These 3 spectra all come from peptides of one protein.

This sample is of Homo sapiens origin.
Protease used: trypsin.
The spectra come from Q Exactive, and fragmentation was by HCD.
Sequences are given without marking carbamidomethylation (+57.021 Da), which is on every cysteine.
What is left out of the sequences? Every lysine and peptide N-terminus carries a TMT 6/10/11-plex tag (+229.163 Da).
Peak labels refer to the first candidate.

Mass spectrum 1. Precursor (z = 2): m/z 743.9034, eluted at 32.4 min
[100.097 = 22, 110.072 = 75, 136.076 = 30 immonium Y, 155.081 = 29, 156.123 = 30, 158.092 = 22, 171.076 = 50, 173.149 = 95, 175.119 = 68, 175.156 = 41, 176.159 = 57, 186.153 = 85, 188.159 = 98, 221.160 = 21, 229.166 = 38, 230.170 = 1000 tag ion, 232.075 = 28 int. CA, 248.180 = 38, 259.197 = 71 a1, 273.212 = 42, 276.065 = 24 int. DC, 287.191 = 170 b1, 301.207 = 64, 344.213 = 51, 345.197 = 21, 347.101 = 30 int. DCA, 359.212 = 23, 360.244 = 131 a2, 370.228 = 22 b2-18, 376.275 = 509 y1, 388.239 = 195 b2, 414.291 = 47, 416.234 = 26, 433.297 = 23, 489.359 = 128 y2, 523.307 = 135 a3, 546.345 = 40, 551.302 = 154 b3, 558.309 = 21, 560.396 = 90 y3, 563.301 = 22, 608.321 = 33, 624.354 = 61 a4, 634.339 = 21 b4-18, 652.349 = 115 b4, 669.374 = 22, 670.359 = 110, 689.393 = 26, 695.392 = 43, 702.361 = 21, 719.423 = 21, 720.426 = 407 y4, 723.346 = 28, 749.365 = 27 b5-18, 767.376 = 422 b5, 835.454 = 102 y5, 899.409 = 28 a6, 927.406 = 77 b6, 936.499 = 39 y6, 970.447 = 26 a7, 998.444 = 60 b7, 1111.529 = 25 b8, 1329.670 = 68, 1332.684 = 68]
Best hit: GTYTDCAIK
Certainty: 0.99
Competing matches: none close

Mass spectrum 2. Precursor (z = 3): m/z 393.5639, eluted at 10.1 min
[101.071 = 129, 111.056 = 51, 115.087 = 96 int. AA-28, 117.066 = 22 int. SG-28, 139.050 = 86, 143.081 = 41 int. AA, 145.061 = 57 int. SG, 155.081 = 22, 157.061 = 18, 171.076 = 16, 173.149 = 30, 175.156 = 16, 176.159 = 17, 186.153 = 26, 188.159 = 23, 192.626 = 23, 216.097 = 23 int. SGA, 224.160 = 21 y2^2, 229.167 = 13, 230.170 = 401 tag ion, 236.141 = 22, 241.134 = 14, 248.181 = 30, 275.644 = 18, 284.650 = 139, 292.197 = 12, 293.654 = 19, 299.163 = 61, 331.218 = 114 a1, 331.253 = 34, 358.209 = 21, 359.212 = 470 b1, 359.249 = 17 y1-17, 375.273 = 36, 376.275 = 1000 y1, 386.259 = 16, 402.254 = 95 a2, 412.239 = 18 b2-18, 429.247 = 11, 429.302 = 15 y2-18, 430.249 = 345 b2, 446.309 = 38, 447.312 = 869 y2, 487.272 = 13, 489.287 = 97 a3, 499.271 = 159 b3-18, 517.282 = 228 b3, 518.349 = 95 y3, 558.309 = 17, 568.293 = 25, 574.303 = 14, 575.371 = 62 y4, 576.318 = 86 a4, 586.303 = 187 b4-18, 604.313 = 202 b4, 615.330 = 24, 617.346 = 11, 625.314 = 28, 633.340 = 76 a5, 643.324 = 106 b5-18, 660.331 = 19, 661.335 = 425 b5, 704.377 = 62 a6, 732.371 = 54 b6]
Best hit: EASSGAAK
Certainty: 0.99
Competing matches: none close

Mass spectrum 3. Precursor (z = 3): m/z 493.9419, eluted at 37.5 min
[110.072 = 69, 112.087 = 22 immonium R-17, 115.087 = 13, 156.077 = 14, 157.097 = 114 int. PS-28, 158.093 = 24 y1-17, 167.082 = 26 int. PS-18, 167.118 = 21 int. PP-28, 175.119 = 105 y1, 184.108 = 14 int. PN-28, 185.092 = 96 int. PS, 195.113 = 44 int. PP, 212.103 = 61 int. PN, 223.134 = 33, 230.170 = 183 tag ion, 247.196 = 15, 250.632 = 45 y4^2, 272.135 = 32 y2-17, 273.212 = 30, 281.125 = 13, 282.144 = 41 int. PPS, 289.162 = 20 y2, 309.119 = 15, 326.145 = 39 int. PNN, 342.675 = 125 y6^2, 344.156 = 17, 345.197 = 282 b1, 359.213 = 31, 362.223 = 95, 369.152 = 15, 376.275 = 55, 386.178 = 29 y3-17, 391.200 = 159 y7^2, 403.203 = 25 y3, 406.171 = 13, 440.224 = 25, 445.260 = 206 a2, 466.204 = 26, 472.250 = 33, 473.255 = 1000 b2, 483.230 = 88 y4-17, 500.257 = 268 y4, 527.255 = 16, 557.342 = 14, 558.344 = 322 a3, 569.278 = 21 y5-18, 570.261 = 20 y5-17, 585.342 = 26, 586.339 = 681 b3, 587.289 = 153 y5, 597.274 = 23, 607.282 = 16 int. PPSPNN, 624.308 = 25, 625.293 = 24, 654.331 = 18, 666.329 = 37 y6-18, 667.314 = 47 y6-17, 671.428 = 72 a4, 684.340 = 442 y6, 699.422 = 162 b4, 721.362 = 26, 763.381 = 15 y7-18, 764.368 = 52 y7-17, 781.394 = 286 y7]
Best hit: DQLLPPSPNNR
Certainty: 0.99
Competing matches: none close

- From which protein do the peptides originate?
  Collagen alpha-1(VI) chain (COL6A1, P12109).

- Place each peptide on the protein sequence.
  GTYTDCAIK (126-134), DQLLPPSPNNR (712-722), EASSGAAK (929-936).

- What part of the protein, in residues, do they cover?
  In residues: 28 of 1028, or 3%.